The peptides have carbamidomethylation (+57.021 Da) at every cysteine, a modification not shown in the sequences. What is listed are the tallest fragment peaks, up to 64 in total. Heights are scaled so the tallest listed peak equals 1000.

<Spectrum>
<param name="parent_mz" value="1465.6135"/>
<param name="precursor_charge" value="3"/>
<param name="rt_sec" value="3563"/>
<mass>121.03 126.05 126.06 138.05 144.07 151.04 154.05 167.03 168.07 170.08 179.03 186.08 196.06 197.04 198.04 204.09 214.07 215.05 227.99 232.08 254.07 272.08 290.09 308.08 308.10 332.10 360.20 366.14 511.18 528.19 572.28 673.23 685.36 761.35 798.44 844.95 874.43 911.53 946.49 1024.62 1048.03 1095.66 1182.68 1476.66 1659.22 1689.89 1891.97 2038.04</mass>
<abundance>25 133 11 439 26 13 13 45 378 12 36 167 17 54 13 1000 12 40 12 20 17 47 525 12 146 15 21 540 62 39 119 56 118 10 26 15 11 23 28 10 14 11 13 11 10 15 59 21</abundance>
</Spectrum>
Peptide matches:
  YTGNASALLILPDQGR plus an N-glycan near 2706 Da; its composition is open (high, 90%)
Observed mass: 4393.819 Da
Peak labels: y3 360.20, y5 572.28, y6 685.36, y7 798.44, y8 911.53, y9 1024.62, y10 1095.66, y11 1182.68, b8-NH3 761.35, b9-NH3 874.43, HexNAc fragment oxonium 138.05, HexNAc fragment oxonium 144.07, HexNAc-2H2O oxonium 168.07, HexNAc-H2O oxonium 186.08, HexNAc oxonium 204.09, NeuGc-H2O oxonium 290.09, NeuGc oxonium 308.10, HexHexNAc oxonium 366.14, Hex2HexNAc oxonium 528.19, Y0²⁺ 844.95, Y1²⁺ 946.49, Y2²⁺ 1048.03, Y1 1891.97

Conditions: In terms of species, the sample is from Mus musculus. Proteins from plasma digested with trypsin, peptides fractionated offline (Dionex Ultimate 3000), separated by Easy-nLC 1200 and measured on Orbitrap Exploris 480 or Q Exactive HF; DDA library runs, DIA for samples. Experimental condition: material: blood plasma. Proteolysis: trypsin. How were the ions fragmented? By HCD.